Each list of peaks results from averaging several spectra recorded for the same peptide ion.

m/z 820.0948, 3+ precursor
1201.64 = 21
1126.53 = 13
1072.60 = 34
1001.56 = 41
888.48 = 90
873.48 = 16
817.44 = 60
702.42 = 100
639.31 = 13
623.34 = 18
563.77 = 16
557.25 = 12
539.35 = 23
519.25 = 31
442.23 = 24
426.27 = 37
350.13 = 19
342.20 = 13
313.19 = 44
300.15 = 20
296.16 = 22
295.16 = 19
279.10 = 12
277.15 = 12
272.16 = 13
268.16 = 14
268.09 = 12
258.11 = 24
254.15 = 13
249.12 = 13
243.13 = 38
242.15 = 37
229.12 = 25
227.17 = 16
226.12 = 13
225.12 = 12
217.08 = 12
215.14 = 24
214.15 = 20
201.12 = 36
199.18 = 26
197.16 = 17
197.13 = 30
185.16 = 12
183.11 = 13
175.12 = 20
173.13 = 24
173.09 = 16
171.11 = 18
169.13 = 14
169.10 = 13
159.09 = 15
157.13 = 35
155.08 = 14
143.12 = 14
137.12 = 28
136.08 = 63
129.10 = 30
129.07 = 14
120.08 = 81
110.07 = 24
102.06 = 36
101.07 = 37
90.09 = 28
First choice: QLAEQSLDTSALEALADYIIQR[Label:13C(6)15N(4)] (firm)
Modifications: a heavy SILAC label on R22
Formula: C100[13C]6H174N24[15N]4O38
Theoretical neutral mass: 2457.2627 Da
Intensity explained: 64%
Fragment annotation: [(101.07, "a1"), (102.06, "imm(E)"), (136.08, "imm(Y)"), (173.13, "internal-SL-CO"), (183.11, "internal-SL-H2O"), (199.18, "internal-II-CO"), (201.12, "internal-SL"), (214.15, "a2"), (215.14, "internal-LE-CO"), (217.08, "internal-DT"), (225.12, "b2-NH3"), (227.17, "internal-II"), (229.12, "internal-LD"), (242.15, "b2"), (243.13, "internal-LE"), (254.15, "internal-SAL-H2O"), (258.11, "internal-EQ"), (272.16, "internal-SAL"), (277.15, "internal-YI"), (279.10, "internal-DY"), (296.16, "b3-NH3"), (300.15, "internal-LAD"), (313.19, "b3"), (350.13, "internal-ADY"), (426.27, "y3"), (442.23, "b4"), (539.35, "y4"), (639.31, "b6-H2O"), (702.42, "y5"), (817.44, "y6"), (888.48, "y7"), (1001.56, "y8"), (1072.60, "y9"), (1126.53, "b11-H2O"), (1201.64, "y10")]

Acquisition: Sample organism: Escherichia coli. Precursor fragmentation: HCD.